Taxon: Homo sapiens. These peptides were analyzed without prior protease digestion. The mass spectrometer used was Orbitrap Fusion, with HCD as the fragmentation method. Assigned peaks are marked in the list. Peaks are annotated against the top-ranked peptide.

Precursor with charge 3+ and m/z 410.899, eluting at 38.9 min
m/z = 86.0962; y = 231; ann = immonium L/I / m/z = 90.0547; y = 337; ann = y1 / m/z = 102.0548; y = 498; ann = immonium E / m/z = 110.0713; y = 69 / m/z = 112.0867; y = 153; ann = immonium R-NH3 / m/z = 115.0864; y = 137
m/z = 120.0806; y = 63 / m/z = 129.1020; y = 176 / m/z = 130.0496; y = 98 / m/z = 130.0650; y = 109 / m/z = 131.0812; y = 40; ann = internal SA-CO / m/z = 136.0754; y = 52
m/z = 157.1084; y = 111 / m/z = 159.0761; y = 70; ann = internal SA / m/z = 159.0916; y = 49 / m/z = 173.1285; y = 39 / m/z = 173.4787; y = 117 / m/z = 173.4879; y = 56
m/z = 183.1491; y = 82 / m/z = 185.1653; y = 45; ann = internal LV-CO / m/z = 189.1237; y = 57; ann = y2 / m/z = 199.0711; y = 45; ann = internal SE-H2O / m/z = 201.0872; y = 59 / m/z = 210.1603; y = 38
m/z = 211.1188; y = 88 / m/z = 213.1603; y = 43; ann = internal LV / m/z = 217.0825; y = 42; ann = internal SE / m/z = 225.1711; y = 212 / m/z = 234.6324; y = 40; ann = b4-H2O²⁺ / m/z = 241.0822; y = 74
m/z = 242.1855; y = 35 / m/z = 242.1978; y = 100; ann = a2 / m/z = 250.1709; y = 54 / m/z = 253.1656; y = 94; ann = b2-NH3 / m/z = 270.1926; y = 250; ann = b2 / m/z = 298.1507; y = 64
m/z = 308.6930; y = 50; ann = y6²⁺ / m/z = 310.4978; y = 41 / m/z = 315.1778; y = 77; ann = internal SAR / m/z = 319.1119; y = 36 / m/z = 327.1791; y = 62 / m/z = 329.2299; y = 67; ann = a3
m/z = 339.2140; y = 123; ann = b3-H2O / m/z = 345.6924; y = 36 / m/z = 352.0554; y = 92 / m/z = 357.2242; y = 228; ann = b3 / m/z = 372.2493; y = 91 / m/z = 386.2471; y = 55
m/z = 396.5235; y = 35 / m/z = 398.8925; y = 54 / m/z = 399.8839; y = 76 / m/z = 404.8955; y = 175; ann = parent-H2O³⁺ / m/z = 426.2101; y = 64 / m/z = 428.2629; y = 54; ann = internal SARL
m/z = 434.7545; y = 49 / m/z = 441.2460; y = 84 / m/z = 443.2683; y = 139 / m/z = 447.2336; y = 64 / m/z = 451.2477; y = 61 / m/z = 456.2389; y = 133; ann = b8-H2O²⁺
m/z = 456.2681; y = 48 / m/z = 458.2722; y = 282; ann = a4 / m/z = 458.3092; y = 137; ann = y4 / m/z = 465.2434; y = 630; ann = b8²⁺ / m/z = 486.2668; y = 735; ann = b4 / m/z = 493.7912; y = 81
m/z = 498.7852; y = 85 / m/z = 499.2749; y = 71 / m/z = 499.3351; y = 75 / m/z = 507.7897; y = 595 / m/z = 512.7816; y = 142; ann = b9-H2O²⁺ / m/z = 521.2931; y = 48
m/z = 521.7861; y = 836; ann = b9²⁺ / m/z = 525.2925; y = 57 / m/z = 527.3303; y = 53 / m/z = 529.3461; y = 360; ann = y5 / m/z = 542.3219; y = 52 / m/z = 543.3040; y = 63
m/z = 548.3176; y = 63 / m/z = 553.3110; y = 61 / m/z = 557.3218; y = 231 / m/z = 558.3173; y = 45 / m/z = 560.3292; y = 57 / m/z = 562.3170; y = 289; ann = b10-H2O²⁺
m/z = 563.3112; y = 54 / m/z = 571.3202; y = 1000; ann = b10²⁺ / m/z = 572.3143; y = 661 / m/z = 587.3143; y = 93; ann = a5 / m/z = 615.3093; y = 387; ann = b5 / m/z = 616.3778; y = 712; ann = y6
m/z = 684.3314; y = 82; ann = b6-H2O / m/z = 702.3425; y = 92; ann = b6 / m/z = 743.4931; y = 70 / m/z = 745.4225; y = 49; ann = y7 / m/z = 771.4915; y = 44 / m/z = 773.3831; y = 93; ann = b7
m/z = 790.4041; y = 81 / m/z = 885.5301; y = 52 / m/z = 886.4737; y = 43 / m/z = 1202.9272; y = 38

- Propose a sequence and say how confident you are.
  1) RLSEESARLVA (confidence 0.99)

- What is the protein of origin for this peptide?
  HEAT repeat-containing protein 5B (HEATR5B, Q9P2D3), residues 1746 to 1756.